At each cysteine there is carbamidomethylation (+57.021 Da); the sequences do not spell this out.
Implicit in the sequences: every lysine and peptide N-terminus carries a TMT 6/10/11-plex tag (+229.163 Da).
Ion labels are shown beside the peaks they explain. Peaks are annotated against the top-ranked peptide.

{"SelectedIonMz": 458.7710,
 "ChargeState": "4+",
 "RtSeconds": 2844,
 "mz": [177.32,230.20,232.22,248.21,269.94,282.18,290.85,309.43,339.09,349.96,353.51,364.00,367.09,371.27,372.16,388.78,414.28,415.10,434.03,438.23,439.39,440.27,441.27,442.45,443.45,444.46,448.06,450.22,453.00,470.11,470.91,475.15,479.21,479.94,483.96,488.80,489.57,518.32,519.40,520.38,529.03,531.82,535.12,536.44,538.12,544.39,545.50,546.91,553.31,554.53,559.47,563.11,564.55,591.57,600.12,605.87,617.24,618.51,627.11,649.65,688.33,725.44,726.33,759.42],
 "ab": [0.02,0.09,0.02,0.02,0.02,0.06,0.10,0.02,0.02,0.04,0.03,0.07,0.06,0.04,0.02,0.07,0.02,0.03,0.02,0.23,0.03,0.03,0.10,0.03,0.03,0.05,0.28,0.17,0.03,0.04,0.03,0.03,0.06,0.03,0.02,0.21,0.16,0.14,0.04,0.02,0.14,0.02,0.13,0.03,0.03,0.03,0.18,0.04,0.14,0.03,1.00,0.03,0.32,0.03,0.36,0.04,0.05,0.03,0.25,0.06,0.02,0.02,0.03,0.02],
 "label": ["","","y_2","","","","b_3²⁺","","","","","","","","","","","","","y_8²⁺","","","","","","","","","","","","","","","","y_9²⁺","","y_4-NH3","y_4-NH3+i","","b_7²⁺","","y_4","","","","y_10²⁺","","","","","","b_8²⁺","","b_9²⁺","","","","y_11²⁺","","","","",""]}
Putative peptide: HGRYLTVAAVFRGR
Probability: 99%
Modifications: only the fixed ones; Elemental formula: C80[13C]4H135N26[15N]O19; Monoisotopic mass: 1831.0532 Da; Explained intensity: 38%; Bond coverage: 9 of 13; Observed mass: 1831.055 Da

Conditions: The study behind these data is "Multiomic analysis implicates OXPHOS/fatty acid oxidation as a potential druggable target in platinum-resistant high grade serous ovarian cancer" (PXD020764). This sample is of Homo sapiens origin. Paired high grade serous ovarian cancer cell lines taken from three patients before and after acquiring platinum resistance were treated with carboplatin (8 and 24 hours) or vehicle, in biological triplicate, and profiled by multiomics to find pathways linked to resistance. These runs are the acetylome of the cell lines, multiplexed as six TMT-10plex groups, each with a pooled bridge channel. Sample details: material: cells; health: high grade serous ovarian cancer; extract: acetyl-lysine peptide enrichment (acetylome); multiplexed conditions: cell line pairs (platinum-sensitive and resistant), carboplatin 8 h, 24 h or vehicle, plus bridge channel. The protease used was trypsin. The measurements used Orbitrap Fusion as the mass spectrometer and CID for fragmentation. Fragment masses are of low resolution, good to about 0.5 m/z.